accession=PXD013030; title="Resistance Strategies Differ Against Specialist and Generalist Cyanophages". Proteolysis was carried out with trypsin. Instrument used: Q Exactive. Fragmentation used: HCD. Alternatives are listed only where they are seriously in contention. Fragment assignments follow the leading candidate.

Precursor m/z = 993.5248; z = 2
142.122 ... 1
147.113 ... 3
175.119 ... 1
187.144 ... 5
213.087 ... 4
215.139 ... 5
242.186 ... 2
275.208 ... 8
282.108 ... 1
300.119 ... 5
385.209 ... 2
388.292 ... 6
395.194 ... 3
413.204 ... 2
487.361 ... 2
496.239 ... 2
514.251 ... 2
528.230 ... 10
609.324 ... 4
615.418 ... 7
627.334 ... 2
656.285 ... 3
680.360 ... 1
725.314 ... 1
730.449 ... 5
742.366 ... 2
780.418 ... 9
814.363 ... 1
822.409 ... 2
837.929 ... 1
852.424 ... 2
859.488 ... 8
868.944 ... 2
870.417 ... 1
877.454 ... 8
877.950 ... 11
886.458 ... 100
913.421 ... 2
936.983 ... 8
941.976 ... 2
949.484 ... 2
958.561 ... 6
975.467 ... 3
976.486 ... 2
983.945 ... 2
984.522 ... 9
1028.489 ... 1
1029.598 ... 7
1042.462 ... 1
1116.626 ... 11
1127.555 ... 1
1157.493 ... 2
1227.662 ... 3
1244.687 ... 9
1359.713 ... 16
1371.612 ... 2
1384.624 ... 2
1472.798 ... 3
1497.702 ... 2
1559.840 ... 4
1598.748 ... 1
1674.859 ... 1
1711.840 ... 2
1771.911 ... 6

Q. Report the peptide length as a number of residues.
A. It has 18 residues.

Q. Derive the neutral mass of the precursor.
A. That works out to 1985.035 Da: (m/z − 1.00728) × 2.

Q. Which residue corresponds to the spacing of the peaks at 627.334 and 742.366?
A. The difference is 115.032, which corresponds to aspartate (D), residue mass 115.027.

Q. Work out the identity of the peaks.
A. y1 +K (147.113), y2 +K (275.208), y3 +I (388.292), y4 +V (487.361), y5 +Q (615.418), y6 +D (730.449), y7 +E (859.488), y8 +V (958.561), y9 +A (1029.598), y10 +S (1116.626), y11 +Q (1244.687), y12 +D (1359.713), y12(2+) (680.360), y13 +I (1472.798), y14 +S (1559.840), y14(2+) (780.418), y15 +D (1674.859), y15(2+) (837.929), y16 +P (1771.911), y16(2+) (886.458), y17(2+) +T (936.983), b2 +LT (215.139), b5 +PDS (514.251), b6 +I (627.334), b7 +D (742.366), b8 +Q (870.417), b10 +SA (1028.489), b11 +V (1127.555), b15 (1598.748), b16 +I (1711.840), y11-NH3 (1227.662), y16-H2O(2+) (877.454), y16-NH3(2+) (877.950), b5-H2O (496.239), b6-H2O (609.324), a2 (187.144), parent-H2O(2+) (984.522), int(PD) (213.087), int(IK) (242.186), int(PDS-H2O) (282.108), int(PDS) (300.119), int(PDSI) (413.204), int(PDSID) (528.230), int(PDSIDQ) (656.285)

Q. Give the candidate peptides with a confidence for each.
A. LTPDSIDQSAVEDQVIKK
How sure: confident

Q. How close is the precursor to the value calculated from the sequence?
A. +1.7 ppm, based on a calculated m/z of 993.5231.